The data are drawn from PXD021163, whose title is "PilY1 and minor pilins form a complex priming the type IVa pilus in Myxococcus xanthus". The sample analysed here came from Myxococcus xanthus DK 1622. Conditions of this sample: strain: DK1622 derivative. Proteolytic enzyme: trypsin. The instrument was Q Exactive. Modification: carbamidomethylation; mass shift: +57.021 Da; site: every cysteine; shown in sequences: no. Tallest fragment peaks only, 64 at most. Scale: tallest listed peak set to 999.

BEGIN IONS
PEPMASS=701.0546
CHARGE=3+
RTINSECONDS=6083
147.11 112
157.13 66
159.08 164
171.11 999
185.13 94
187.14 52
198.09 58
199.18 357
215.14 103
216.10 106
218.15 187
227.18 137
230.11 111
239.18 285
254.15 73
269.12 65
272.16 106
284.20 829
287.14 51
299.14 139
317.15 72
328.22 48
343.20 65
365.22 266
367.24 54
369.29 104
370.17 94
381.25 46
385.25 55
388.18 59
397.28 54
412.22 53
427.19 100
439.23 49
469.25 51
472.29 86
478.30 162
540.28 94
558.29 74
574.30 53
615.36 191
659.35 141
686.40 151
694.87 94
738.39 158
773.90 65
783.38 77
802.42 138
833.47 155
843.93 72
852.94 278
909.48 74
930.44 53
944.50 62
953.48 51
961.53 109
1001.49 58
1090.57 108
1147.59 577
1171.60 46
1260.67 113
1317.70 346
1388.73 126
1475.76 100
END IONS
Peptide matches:
- VALITGASAGLGEQFAHLFAK (99%)
Modified residues: none
Molecular formula: C97H153N25O27
Calculated monoisotopic mass: 2100.1368 Da
Precursor error: +2.5 ppm
Explained intensity: 83%
Bond coverage: 19 of 20
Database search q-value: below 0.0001
Precursor neutral mass: 2100.142 Da
Annotated peaks: 171.11 = b(2), 284.20 = b(3), 1147.59 = y(10), 199.18 = internal LI-CO, 1317.70 = y(12), 852.94 = y(17)^2+, 365.22 = y(3), 615.36 = y(5), 218.15 = y(2), 159.08 = internal TG, 478.30 = y(4), 738.39 = y(14)^2+, 833.47 = y(7), 686.40 = y(6), 659.35 = y(12)^2+, 802.42 = y(16)^2+, 227.18 = internal LI, 1388.73 = y(13), 1260.67 = y(11), 147.11 = y(1), 230.11 = internal TGA, 961.53 = y(8), 1090.57 = y(9), 272.16 = internal ITG, 216.10 = internal GAS, 369.29 = a(4), 215.14 = internal IT, 1475.76 = y(14), 694.87 = y(13)^2+, 185.13 = internal AL, 909.48 = y(18)^2+, 254.15 = internal ITG-H2O, 843.93 = y(17)-H2O^2+, 317.15 = internal TGAS, 157.13 = internal AL-CO, 343.20 = internal ITGA, 773.90 = y(15)^2+, 944.50 = y(8)-NH3, 198.09 = internal GAS-H2O, 385.25 = internal LITG, 397.28 = b(4), 574.30 = y(10)^2+, 187.14 = internal IT-CO, 287.14 = internal GASA, 328.22 = internal LIT